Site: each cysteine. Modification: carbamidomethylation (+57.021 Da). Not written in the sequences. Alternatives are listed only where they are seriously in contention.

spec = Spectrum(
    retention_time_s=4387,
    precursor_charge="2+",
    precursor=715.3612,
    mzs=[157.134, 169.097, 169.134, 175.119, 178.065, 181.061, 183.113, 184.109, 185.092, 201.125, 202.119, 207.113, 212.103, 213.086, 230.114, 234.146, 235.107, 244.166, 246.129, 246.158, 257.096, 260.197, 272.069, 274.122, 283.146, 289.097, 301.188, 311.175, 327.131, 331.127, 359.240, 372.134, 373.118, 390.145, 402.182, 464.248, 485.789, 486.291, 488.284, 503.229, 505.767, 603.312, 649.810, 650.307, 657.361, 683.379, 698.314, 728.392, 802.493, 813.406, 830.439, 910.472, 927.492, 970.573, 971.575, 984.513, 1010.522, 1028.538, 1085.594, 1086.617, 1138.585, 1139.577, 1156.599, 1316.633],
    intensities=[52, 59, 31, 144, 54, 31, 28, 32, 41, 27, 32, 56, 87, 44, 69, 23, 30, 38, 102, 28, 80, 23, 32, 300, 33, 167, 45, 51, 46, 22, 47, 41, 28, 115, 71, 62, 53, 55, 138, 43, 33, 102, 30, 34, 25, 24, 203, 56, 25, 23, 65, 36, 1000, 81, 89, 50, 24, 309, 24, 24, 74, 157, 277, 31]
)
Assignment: ICQTPNIDELAR (99%)
Modified residues: only the fixed ones
Formula: C59H100N18O21S
Precursor error: +3.3 ppm
Matched intensity: 70%
Bonds covered: 10 of 11
Protein: N-sulfoglucosamine sulfohydrolase (A0A8R2AMQ8)
Taxon: Bombyx mori
Stretches of unproven order: N6-I7
Peak annotations:
mz,ion
175.119,y1
184.109,int(PN-CO)
202.119,int(QT-CO)
212.103,int(PN)
230.114,int(QT)
246.129,a2
246.158,y2
274.122,b2
289.097,int(CQ)
359.240,y3
372.134,int(CQT-H2O)
390.145,int(CQT)
402.182,b3
464.248,y8^2+
488.284,y4
503.229,b4
505.767,y9-H2O^2+
603.312,y5
649.810,y11-H2O^2+
650.307,y11-NH3^2+
813.406,y7-NH3
830.439,y7
910.472,y8-NH3
927.492,y8
1010.522,y9-H2O
1028.538,y9
1138.585,y10-H2O
1139.577,y10-NH3
1156.599,y10
1316.633,y11

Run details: The biological source of the sample is Bombyx mori. Sample conditions: material: whole animal; time: egg, freshly laid (white); stage: egg. The proteins had been digested by trypsin. Instrument = Orbitrap Exploris 480; fragmentation = HCD.